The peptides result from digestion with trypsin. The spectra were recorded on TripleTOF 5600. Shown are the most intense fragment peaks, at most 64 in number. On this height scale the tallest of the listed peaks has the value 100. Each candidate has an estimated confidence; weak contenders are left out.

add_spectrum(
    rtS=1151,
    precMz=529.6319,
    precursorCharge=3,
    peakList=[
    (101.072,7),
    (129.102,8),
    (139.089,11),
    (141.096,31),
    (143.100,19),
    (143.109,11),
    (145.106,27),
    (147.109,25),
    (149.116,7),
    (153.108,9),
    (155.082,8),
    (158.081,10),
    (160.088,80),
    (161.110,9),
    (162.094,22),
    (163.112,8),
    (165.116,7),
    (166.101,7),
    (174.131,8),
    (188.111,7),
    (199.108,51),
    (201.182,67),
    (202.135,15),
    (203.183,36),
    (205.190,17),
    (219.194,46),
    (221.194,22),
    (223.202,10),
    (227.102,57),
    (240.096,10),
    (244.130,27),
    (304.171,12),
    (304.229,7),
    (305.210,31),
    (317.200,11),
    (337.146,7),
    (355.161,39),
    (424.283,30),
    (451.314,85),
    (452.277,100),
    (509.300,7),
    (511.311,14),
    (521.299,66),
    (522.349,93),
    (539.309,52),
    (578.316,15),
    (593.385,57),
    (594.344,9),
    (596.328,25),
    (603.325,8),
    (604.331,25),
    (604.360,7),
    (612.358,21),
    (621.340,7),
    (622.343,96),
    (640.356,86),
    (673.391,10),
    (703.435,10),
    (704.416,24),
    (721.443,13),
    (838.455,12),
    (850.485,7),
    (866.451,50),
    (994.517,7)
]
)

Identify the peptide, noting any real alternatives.
(+304.21)-FSTPEQAAK(+304.21)
Posterior probability: 99%
Alternatives: nothing close

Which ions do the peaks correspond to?
  227.102 int(PE)
  305.210 tag ion
  337.146 int(PEQ-H2O)
  355.161 int(PEQ)
  424.283 a1+
  451.314 y1+
  452.277 b1+
  511.311 a2+
  521.299 b2-H2O+
  522.349 y2+
  539.309 b2+
  593.385 y3+
  612.358 a3+
  622.343 b3-H2O+
  640.356 b3+
  703.435 y4-H2O+
  704.416 y4-NH3+
  721.443 y4+
  838.455 a5+
  850.485 y5+
  866.451 b5+
  994.517 b6+

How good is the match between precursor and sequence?
Calculation gives m/z 529.6381, hence an error of -11.7 ppm.

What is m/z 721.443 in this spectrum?
m/z 721.443 is due to y4+, that is, the last 4 residues (QAAK), charge 1+.

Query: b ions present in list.
b1, b2, b3, b5 and b6.

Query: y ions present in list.
y1, y2, y3, y4 and y5.